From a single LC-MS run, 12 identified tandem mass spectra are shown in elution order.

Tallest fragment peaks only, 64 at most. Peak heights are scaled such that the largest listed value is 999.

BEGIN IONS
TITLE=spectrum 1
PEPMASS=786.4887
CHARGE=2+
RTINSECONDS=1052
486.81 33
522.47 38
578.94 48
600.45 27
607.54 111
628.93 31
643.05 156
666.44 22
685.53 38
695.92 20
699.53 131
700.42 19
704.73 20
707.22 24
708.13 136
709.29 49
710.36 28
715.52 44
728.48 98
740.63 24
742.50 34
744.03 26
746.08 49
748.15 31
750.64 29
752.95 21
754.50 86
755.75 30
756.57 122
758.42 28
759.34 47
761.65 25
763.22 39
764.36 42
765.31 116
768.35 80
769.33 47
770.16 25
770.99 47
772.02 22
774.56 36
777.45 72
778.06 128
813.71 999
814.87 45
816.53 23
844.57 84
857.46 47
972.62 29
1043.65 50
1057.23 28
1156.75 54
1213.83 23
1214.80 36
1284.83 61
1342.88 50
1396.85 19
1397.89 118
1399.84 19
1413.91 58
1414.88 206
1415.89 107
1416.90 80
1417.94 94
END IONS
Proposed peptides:
1. (+229.16)-QK(+229.16)EQAIGAIR, 0.99
Modifications: a TMT 6/10/11-plex tag on the N-terminus and a TMT 6/10/11-plex tag on K2
Backbone bonds with an ion: 9 of 9
Peak assignments:
m/z 643.05: b8++
m/z 699.53: b9++
m/z 1397.89: b9
m/z 607.54: b7++
m/z 728.48: y7
m/z 844.57: b3
m/z 1284.83: b8
m/z 1156.75: b6
m/z 1043.65: b5
m/z 857.46: y8
m/z 715.52: b2
m/z 1214.80: y9
m/z 972.62: b4
m/z 600.45: y6
m/z 1213.83: b7
m/z 816.53: a3

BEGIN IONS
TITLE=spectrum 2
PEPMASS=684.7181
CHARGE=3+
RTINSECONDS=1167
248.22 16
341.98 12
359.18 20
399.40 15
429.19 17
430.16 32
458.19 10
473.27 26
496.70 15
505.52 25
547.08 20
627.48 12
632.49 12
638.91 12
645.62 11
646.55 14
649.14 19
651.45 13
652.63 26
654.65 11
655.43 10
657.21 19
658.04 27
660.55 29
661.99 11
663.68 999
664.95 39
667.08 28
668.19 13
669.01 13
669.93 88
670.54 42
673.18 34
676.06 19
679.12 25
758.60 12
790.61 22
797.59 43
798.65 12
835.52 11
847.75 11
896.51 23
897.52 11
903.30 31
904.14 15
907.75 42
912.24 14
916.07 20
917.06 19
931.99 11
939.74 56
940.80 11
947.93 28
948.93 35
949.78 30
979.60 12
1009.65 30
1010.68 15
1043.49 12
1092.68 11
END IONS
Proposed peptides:
1. (+229.16)-ENPNLVM(+15.99)PPK(+229.16)PADR, 0.90
Modifications: a TMT 6/10/11-plex tag on the N-terminus, oxidation on M7 and a TMT 6/10/11-plex tag on K10
Backbone bonds with an ion: 5 of 13
Peak assignments:
m/z 939.74: b13++
m/z 1009.65: y7
m/z 473.27: b2
m/z 505.52: y7++
m/z 896.51: b6
m/z 790.61: y12++
m/z 359.18: b1
m/z 1010.68: y7 isotope
m/z 897.52: b6 isotope

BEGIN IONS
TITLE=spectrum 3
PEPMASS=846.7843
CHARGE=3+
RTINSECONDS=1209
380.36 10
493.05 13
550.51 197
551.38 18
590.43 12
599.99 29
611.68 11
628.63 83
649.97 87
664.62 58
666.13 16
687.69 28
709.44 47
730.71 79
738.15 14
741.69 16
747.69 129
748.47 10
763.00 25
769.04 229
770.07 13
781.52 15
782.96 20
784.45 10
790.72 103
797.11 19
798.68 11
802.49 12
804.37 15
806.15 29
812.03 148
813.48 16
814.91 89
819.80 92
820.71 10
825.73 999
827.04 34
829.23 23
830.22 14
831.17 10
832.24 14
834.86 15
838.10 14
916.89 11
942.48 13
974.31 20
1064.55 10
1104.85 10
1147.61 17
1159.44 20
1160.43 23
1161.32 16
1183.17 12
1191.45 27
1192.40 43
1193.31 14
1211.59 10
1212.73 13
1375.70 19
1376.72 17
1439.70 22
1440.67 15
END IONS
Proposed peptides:
1. (+229.16)-TK(+229.16)APQDVEM(+15.99)K(+229.16)DLEDES, 0.99
Modifications: a TMT 6/10/11-plex tag on the N-terminus, a TMT 6/10/11-plex tag on K2, oxidation on M9 and a TMT 6/10/11-plex tag on K10
Backbone bonds with an ion: 6 of 15
Peak assignments:
m/z 769.04: b14+++ or y11-H2O++
m/z 550.51: b6++
m/z 812.03: b15+++
m/z 649.97: b11+++
m/z 664.62: b8++
m/z 599.99: b7++
m/z 687.69: b12+++
m/z 1439.70: y10
m/z 1440.67: y10 isotope

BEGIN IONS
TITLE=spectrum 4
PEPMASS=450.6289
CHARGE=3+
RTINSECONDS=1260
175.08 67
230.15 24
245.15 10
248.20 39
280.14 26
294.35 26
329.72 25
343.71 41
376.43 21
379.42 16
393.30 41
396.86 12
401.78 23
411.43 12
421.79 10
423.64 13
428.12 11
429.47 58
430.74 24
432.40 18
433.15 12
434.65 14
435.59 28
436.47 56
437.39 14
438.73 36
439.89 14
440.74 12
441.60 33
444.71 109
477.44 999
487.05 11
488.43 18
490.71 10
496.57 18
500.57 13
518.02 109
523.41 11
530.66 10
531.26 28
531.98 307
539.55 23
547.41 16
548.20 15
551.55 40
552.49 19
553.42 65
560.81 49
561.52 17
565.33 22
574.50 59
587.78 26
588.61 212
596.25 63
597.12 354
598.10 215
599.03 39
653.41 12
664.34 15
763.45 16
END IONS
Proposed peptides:
1. (+229.16)-K(+229.16)VVNYIR, 0.90
Modifications: a TMT 6/10/11-plex tag on the N-terminus and a TMT 6/10/11-plex tag on K1
Backbone bonds with an ion: 4 of 6
Peak assignments:
m/z 531.98: b5++
m/z 588.61: b6++
m/z 444.71: p-H2O+++
m/z 175.08: y1
m/z 393.30: b3++
m/z 294.35: b1++
m/z 565.33: y4

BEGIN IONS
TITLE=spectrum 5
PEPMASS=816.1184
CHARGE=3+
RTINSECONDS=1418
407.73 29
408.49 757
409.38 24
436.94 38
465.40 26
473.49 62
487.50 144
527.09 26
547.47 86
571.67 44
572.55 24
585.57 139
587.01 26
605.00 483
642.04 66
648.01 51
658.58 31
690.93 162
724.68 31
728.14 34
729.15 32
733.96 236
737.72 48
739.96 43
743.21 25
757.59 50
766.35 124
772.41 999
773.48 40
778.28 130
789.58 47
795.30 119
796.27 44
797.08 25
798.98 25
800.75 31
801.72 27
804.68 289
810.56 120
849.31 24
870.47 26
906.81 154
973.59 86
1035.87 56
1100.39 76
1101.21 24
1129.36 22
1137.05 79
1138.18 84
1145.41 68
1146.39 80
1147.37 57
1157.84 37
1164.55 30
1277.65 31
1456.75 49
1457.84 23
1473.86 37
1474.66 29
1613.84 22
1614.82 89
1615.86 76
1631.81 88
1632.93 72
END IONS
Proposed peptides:
1. (+229.16)-K(+229.16)LDGTPVIK(+229.16)GDEEEDN, 0.99
Modifications: a TMT 6/10/11-plex tag on the N-terminus, a TMT 6/10/11-plex tag on K1 and a TMT 6/10/11-plex tag on K9
Backbone bonds with an ion: 11 of 15
Peak assignments:
m/z 772.41: b15+++
m/z 408.49: b3++
m/z 605.00: b11+++
m/z 733.96: b14+++
m/z 690.93: b13+++
m/z 906.81: b11++
m/z 487.50: b5++
m/z 585.57: b7++
m/z 1614.82: y13-NH3
m/z 1631.81: y13
m/z 547.47: b9+++
m/z 973.59: b5
m/z 1615.86: y13-NH3 isotope
m/z 1100.39: b14++
m/z 1632.93: y13 isotope
m/z 1035.87: b13++
m/z 1456.75: y11-NH3
m/z 436.94: b4++
m/z 1157.84: b15++
m/z 1473.86: y11
m/z 1277.65: y9
m/z 1164.55: y8
m/z 1474.66: y11 isotope
m/z 849.31: b10++
m/z 1457.84: y11-NH3 isotope

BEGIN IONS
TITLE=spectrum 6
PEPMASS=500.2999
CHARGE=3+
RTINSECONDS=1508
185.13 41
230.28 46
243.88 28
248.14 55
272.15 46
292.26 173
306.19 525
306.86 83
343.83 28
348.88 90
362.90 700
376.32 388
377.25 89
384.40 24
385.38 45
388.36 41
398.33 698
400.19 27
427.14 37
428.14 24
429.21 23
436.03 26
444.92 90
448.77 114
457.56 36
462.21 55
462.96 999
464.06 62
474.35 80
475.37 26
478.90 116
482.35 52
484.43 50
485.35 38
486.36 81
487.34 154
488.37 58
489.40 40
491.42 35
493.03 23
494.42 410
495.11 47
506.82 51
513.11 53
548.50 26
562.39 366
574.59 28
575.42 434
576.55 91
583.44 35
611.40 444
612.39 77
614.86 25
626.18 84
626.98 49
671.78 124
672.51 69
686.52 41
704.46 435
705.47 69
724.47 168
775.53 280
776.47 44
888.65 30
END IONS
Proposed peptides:
1. (+229.16)-FPHLAEAQK(+229.16), 0.99
Modifications: a TMT 6/10/11-plex tag on the N-terminus and a TMT 6/10/11-plex tag on K9
Backbone bonds with an ion: 6 of 8
Peak assignments:
m/z 462.96: b6++
m/z 362.90: b4++
m/z 398.33: b5++
m/z 306.19: b3++
m/z 611.40: b3
m/z 704.46: y4
m/z 575.42: y3
m/z 494.42: p-H2O+++
m/z 376.32: y1
m/z 775.53: y5
m/z 724.47: b4
m/z 487.34: y2-NH3
m/z 576.55: y3 isotope
m/z 444.92: y6++
m/z 486.36: y2-H2O
m/z 474.35: b2
m/z 612.39: b3 isotope
m/z 705.47: y4 isotope
m/z 488.37: y2-NH3 isotope
m/z 776.47: y5 isotope
m/z 388.36: y5++
m/z 583.44: a3
m/z 888.65: y6
m/z 475.37: b2 isotope

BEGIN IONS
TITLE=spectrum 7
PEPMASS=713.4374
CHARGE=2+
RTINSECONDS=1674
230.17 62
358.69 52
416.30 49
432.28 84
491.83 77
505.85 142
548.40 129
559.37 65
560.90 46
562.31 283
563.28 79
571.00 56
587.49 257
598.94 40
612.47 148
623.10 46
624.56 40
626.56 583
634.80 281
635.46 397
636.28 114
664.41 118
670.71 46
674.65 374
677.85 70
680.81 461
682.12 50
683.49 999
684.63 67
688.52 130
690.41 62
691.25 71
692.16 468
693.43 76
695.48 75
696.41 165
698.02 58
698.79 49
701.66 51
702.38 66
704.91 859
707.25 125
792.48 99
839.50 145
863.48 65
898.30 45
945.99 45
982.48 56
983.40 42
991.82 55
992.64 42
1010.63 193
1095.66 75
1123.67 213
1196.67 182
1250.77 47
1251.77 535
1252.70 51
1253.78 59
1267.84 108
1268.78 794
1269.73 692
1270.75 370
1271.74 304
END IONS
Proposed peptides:
1. (+229.16)-K(+229.16)EFFLQR, 0.90
Modifications: a TMT 6/10/11-plex tag on the N-terminus and a TMT 6/10/11-plex tag on K1
Backbone bonds with an ion: 5 of 6
Peak assignments:
m/z 704.91: p-H2O++
m/z 626.56: b6++
m/z 1251.77: b6
m/z 562.31: b5++
m/z 587.49: b1
m/z 1123.67: b5
m/z 1010.63: b4
m/z 839.50: y6
m/z 505.85: b4++
m/z 688.52: a2
m/z 693.43: y5-NH3
m/z 559.37: a1
m/z 863.48: b3
m/z 1252.70: b6 isotope
m/z 416.30: y3

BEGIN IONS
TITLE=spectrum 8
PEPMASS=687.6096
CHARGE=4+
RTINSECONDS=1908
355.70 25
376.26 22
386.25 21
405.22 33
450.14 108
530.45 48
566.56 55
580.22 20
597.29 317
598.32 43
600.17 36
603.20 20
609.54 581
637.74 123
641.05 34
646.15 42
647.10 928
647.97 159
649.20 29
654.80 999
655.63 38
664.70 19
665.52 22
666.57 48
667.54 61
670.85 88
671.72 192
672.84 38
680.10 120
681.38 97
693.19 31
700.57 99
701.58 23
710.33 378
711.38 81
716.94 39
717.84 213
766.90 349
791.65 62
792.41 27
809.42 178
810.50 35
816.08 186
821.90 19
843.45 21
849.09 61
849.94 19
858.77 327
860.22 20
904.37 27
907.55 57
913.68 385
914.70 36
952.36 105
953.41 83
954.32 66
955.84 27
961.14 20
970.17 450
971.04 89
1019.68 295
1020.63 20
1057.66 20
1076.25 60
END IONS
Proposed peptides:
1. (+229.16)-RIPIHNEDITYDELVLM(+15.99)M(+15.99)QR, 0.99
Modifications: a TMT 6/10/11-plex tag on the N-terminus, oxidation on M17 and oxidation on M18
Backbone bonds with an ion: 11 of 19
Peak assignments:
m/z 647.10: b14+++
m/z 609.54: b13+++
m/z 970.17: b14++
m/z 913.68: b13++
m/z 710.33: y5
m/z 766.90: b17+++
m/z 858.77: b19+++
m/z 597.29: y4
m/z 1019.68: b15++
m/z 717.84: b16+++
m/z 816.08: b18+++
m/z 809.42: y6
m/z 680.10: b15+++
m/z 450.14: y3
m/z 711.38: y5 isotope
m/z 791.65: b11++
m/z 849.09: b12++
m/z 598.32: y4 isotope
m/z 810.50: y6 isotope
m/z 665.52: y10++
m/z 386.25: b1

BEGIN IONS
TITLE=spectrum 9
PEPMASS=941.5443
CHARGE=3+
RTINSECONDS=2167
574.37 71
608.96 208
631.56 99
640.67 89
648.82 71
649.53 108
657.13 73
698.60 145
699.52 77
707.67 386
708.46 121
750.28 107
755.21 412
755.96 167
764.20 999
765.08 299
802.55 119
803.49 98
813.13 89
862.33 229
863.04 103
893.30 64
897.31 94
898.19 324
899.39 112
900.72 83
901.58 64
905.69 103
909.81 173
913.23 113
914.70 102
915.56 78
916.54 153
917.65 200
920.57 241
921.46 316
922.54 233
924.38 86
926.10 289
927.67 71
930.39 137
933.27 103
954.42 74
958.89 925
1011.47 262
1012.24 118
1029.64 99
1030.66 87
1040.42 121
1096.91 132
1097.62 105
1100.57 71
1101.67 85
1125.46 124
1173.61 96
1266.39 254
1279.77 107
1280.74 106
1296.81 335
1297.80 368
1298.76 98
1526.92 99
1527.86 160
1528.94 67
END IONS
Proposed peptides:
1. (+229.16)-AK(+229.16)NTFYETLPVAINGNGPTK(+229.16), 0.99
Modifications: a TMT 6/10/11-plex tag on the N-terminus, a TMT 6/10/11-plex tag on K2 and a TMT 6/10/11-plex tag on K20
Backbone bonds with an ion: 10 of 19
Peak assignments:
m/z 764.20: b9++
m/z 707.67: b8++
m/z 1296.81: y11
m/z 1011.47: b14++ or y8-H2O
m/z 862.33: b11++
m/z 916.54: y7
m/z 1096.91: b16++
m/z 1125.46: b17++
m/z 802.55: y6
m/z 1029.64: y8
m/z 1526.92: b9
m/z 631.56: y4
m/z 1173.61: b18++
m/z 954.42: b13++
m/z 657.13: b7++
m/z 648.82: y11++
m/z 574.37: y3
m/z 1100.57: y9

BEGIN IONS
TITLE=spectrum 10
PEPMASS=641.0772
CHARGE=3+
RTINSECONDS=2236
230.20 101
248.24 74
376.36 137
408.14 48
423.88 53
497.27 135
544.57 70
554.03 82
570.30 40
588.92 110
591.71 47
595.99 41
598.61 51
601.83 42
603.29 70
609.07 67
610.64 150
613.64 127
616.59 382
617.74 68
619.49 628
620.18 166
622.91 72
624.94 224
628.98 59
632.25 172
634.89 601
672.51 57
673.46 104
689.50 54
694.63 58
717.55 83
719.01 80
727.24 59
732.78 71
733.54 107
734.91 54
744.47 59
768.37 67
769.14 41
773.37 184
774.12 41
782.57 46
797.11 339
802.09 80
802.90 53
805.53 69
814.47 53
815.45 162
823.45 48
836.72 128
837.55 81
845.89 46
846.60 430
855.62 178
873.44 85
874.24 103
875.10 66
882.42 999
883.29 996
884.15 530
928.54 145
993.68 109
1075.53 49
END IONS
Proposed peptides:
1. (+229.16)-VGASEAALFLK(+229.16)K(+229.16), 0.99
Modifications: a TMT 6/10/11-plex tag on the N-terminus, a TMT 6/10/11-plex tag on K11 and a TMT 6/10/11-plex tag on K12
Backbone bonds with an ion: 9 of 11
Peak assignments:
m/z 846.60: y3
m/z 797.11: y11++
m/z 624.94: y7++
m/z 773.37: b11++
m/z 815.45: b7
m/z 928.54: b8
m/z 376.36: y1
m/z 497.27: y4++
m/z 993.68: y4
m/z 733.54: y2
m/z 673.46: b5
m/z 554.03: y5++
m/z 744.47: b6
m/z 689.50: y8++
m/z 423.88: y3++
m/z 1075.53: b9
m/z 408.14: b7++

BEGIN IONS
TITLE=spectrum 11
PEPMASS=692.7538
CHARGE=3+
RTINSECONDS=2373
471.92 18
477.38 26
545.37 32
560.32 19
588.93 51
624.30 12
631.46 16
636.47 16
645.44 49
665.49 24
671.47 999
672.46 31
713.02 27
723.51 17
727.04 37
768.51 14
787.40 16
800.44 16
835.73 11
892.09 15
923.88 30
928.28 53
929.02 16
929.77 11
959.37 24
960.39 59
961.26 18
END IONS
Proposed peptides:
1. (+229.16)-LIK(+229.16)EFSIYM(+15.99)TK(+229.16), 0.90
Modifications: a TMT 6/10/11-plex tag on the N-terminus, a TMT 6/10/11-plex tag on K3, oxidation on M9 and a TMT 6/10/11-plex tag on K11
Backbone bonds with an ion: 5 of 10
Peak assignments:
m/z 588.93: b6++
m/z 645.44: b7++
m/z 727.04: b8++
m/z 545.37: b5++
m/z 477.38: y2

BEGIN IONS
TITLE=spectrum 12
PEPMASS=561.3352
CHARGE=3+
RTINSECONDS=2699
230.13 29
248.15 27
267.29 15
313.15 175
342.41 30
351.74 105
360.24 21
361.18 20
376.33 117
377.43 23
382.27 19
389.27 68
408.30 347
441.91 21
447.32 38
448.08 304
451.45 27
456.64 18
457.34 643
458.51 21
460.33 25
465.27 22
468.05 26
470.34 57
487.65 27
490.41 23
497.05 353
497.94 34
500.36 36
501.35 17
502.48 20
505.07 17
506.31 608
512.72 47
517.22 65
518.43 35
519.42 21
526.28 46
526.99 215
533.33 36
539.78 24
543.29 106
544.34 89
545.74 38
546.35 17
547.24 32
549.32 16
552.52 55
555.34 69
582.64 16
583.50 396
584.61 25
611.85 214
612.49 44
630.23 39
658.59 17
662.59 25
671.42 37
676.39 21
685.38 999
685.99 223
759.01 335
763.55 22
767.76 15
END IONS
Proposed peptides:
1. (+229.16)-HTGGK(+229.16)ILGFFF, 0.99
Modifications: a TMT 6/10/11-plex tag on the N-terminus and a TMT 6/10/11-plex tag on K5
Backbone bonds with an ion: 5 of 10
Peak assignments:
m/z 685.38: b9++
m/z 457.34: b9+++
m/z 506.31: b10+++
m/z 583.50: b7++
m/z 408.30: b8+++
m/z 759.01: b10++
m/z 526.99: b6++
m/z 611.85: b8++
m/z 313.15: y2
m/z 351.74: b6+++
m/z 517.22: y4
m/z 630.23: y5
m/z 460.33: y3

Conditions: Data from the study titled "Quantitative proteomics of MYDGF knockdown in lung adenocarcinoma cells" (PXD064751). Species of origin: Homo sapiens. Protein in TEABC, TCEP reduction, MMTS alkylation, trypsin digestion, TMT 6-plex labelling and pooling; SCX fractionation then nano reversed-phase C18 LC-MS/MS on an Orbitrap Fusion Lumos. Digestion was done with trypsin. Measured on Orbitrap Fusion Lumos (CID). Fragment tolerance: 0.5 m/z.